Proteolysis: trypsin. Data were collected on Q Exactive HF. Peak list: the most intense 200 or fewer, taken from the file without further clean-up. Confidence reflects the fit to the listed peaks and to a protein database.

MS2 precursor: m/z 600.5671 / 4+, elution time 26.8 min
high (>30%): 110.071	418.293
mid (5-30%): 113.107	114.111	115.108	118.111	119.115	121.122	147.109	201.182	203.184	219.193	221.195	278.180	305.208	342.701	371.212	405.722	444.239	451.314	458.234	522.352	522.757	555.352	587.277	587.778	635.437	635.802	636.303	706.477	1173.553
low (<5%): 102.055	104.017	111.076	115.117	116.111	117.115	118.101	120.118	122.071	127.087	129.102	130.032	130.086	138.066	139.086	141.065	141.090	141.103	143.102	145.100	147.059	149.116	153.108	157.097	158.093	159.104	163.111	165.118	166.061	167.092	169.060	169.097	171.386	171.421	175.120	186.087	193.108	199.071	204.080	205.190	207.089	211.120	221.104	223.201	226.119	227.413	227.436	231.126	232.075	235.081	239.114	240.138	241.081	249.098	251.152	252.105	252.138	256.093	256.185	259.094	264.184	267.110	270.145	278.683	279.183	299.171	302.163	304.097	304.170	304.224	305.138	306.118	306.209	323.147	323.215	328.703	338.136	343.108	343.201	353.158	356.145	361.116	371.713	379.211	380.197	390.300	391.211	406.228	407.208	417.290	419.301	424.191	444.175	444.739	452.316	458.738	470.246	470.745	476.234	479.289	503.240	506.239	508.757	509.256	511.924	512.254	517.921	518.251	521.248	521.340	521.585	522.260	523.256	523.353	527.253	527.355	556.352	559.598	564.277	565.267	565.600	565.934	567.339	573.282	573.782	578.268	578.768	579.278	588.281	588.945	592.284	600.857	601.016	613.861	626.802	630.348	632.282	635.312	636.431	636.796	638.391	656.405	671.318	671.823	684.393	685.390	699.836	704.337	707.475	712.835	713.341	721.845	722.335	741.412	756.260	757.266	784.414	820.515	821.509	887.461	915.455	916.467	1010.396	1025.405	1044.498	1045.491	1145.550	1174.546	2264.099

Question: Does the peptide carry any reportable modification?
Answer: Yes, the following: an iTRAQ 8-plex tag on the N-terminus, propionamide on C5 and an iTRAQ 8-plex tag on K16.

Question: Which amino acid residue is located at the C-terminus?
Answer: K (lysine).

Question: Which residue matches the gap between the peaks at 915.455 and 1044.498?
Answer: The two peaks differ by 129.043; this matches glutamate (E), residue mass 129.043.

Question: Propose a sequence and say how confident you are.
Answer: (itraq8)-IHEGC(pam)EEPATHNALAK(itraq8), probability 90%

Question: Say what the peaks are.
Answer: 110.071: imm. H; 418.293: b1; 119.115: tag reporter; 113.107: tag reporter; 118.111: tag reporter; 587.277: b7(2+); 115.108: tag reporter; 114.111: tag reporter; 121.122: tag reporter; 522.352: y2; 278.180: b2(2+); 451.314: y1; 522.757: b6(2+); 635.802: b8(2+); 305.208: tag ion; 587.778: b7(2+) 13C; 555.352: b2; 635.437: y3; 706.477: y4; 1173.553: b7; 371.212: b4(2+); 458.234: b5(2+); 342.701: b3(2+); 636.303: b8(2+) 13C; 820.515: y5; 1174.546: b7 13C; 390.300: a1; 523.256: b6(2+) 13C; 239.114: internal TH; 270.145: internal PAT; 102.055: imm. E; 578.268: b7-18(2+); 565.267: b12(3+); 169.097: internal PA; 141.103: internal PA-28; 671.318: b9(2+); 278.683: b2(2+) 13C; 684.393: b3; 111.076: imm. H 13C; 527.355: a2; 712.835: b10-18(2+); 713.341: b10-18(2+) 13C; 565.600: b12(3+) 13C; 204.080: internal GC(pam)-28; 523.353: y2 13C; 671.823: b9(2+) 13C; 1044.498: b6; 741.412: b4; 578.768: b7-18(2+) 13C; 588.281: b7(2+) 13C2; 116.111: tag reporter; 361.116: internal EGC(pam); 343.201: b3(2+) 13C; 343.108: internal EGC(pam)-18; 556.352: b2 13C; 452.316: y1 13C; 323.147: internal HNA; 211.120: internal TH-28; 527.253: b11(3+); 371.713: b4(2+) 13C; 232.075: internal GC(pam); 626.802: b8-18(2+); 915.455: b5; 424.191: internal ATHN; 118.101: tag reporter; 186.087: internal NA; 115.117: tag reporter; 592.284: internal PATHNA; 158.093: internal NA-28; 707.475: y4 13C; 588.945: b13(3+); 613.861: y9(2+); 479.289: y6(2+); 1145.550: a7; 299.171: internal NAL; 356.145: internal EEP; 887.461: a5; 565.934: b12(3+) 13C2; 656.405: a3; 721.845: b10(2+); 458.738: b5(2+) 13C; 120.118: tag reporter; 117.115: tag reporter; 306.209: tag ion 13C; 279.183: b2(2+) 13C2; 221.104: internal TH-18